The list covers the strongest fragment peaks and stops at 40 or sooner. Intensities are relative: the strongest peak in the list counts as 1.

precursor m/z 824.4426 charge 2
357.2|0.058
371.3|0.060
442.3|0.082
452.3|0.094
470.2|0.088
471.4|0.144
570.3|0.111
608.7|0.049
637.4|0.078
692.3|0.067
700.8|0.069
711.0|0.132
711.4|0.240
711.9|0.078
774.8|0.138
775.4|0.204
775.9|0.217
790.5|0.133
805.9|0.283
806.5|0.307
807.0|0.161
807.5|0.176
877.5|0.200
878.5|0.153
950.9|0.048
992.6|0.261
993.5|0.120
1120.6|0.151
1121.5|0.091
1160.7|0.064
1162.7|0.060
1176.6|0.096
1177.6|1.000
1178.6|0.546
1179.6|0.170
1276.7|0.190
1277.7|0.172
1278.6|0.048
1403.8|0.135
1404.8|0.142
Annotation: 357.2 -> y3; 1176.6 -> y10 or b10; 1403.8 -> y12; 1404.8 -> b12
Possible peptides:
#1 LMLNSENFKVDIPK: 80%

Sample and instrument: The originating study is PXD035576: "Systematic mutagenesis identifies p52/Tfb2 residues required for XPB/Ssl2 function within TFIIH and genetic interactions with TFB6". The specimen is from Saccharomyces cerevisiae. Recorded for this sample: material: Rad3-protein A immunoprecipitate (TFIIH) from whole-cell extract; medium: CSM minus leucine; extract: IgG pull-down, TEV elution, trypsin digest. The proteins underwent trypsin digestion. Acquisition was done on Orbitrap Eclipse. Fragments were measured at unit resolution, so match them within 0.5 m/z.